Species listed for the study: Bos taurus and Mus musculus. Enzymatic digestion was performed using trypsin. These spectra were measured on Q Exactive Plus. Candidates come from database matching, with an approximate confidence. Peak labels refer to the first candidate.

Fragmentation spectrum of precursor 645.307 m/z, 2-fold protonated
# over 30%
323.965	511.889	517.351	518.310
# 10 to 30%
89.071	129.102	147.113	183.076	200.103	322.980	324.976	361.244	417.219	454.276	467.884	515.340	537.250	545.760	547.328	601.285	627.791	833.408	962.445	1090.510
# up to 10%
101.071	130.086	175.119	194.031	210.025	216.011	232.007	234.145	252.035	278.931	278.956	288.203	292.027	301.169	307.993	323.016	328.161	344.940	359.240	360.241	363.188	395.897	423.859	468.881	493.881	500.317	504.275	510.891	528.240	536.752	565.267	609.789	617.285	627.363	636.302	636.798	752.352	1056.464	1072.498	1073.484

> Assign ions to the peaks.
147.113 [y1 +K], 234.145 [y2 +S], 833.408 [y7], 962.445 [y8 +E], 1090.510 [y9 +Q], 545.760 [y9(2+)], 609.789 [y10(2+) +Q], 200.103 [b2 +AQ], 328.161 [b3 +Q], 528.240 [b5 +EA], 1056.464 [b9], 129.102 [y1-H2O], 130.086 [y1-NH3], 1072.498 [y9-H2O], 1073.484 [y9-NH3], 536.752 [y9-H2O(2+)], 537.250 [y9-NH3(2+)], 183.076 [b2-NH3], 636.302 [prec-H2O(2+)], 636.798 [prec-NH3(2+)], 101.071 [imm(Q)]

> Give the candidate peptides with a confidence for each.
AQQEAERENSK
Conf.: 99%

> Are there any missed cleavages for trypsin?
Missed after R7; count 1.

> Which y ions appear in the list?
y1, y2, y7, y8, y9 and y10.

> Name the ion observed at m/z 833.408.
The peak at m/z 833.408 is y7: the last 7 residues (AERENSK), charge 1+.

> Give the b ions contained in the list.
b2, b3, b5 and b9.